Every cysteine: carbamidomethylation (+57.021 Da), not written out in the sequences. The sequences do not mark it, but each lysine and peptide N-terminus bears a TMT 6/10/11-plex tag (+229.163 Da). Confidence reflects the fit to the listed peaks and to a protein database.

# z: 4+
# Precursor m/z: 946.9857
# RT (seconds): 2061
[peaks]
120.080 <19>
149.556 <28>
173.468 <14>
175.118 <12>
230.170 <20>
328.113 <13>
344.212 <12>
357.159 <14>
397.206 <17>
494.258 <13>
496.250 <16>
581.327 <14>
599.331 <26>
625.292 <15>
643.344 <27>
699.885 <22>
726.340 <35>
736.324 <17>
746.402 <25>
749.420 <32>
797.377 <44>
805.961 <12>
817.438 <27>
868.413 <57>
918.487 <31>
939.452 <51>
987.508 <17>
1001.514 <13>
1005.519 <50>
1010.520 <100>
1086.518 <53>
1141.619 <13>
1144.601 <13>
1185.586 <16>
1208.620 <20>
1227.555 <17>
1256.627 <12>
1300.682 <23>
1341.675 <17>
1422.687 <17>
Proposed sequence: NPSAFATSPDDATASKPAVELAVFAAATESFSR
Match probability: 99%
Modifications: only the fixed ones
Formula: C162[13C]8H264N40[15N]2O55
Matched intensity: 74%
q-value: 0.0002
Organism: Chaetomium thermophilum
Measured neutral mass: 3783.914 Da
Order not shown by the fragments: P2-A4, P9-K16, P17-E20, S30-S32
Peak labels: 175.118: y1+ +R; 496.250: y4+ +SFS; 625.292: y5+ +E; 726.340: y6+ +T; 797.377: y7+ +A; 868.413: y8+ +A; 939.452: y9+ +A; 1086.518: y10+ +F; 1185.586: y11+ +V; 1256.627: y12+ +A; 344.212: b1+ +N; 599.331: b4+ +PSA; 746.402: b5+ +F; 817.438: b6+ +A; 918.487: b7+ +T; 1005.519: b8+ +S; 1010.520: b16++; 1208.620: b20++; 1300.682: b22++ +LA; 581.327: b4-H2O+; 987.508: b8-H2O+; 1001.514: b16-H2O++; 328.113: int. PDD; 397.206: int. PAVE; 120.080: imm. F; 230.170: whole tag

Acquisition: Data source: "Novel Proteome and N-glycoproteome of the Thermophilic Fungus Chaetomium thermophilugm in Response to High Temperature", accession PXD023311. Sampled organism(s): Thermochaetoides thermophila. Experimental condition: strain: CGMCC 3.17990; material: mycelium; medium: CCM medium; time: 3 days growth; temperature: 30, 50 and 55 °C mixed in one TMT set; fraction: 10. The proteins underwent trypsin digestion. Mass spectrometer Q Exactive Plus, fragmentation HCD.